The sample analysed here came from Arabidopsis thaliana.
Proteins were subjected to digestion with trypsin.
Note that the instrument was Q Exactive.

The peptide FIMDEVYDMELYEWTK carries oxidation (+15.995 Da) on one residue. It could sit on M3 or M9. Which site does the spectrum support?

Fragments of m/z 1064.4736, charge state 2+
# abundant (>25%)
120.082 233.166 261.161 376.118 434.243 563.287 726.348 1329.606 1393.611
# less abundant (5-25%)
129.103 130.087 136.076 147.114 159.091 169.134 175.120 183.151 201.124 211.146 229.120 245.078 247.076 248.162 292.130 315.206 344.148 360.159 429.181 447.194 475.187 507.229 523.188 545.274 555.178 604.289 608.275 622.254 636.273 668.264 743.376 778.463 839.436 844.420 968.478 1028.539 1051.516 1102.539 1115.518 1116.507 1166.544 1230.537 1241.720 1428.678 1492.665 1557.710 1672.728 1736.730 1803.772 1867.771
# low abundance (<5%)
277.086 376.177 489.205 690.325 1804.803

It is M9, and not M3, that fits b4 at 507.229, y9 at 1230.537 and y10 at 1393.611. Modification site M9, peptide FIMDEVYDM(ox)ELYEWTK.

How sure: confident
Fragment assignments: 120.082: imm(F) | 129.103: y1-H2O | 130.087: y1-NH3 | 136.076: imm(Y) | 147.114: y1 | 159.091: imm(W) | 201.124: int EV-CO | 229.120: int EV | 233.166: a2 | 245.078: int DE | 247.076: int MD | 248.162: y2 | 261.161: b2 | 277.086: int M(ox)E | 344.148: int DEV | 360.159: int IMD | 376.118: int MDE | 434.243: y3 | 475.187: int MDEV | 489.205: int IMDE | 507.229: b4 | 545.274: y4-H2O | 555.178: int YDM(ox)E | 563.287: y4 | 608.275: a5 | 636.273: b5 | 726.348: y5 | 839.436: y6 | 968.478: y7 | 1051.516: y8-CH4SO | 1115.518: y8 | 1166.544: y9-CH4SO | 1230.537: y9 | 1329.606: y10-CH4SO | 1393.611: y10 | 1428.678: y11-CH4SO | 1492.665: y11 | 1557.710: y12-CH4SO | 1736.730: y13 | 1867.771: y14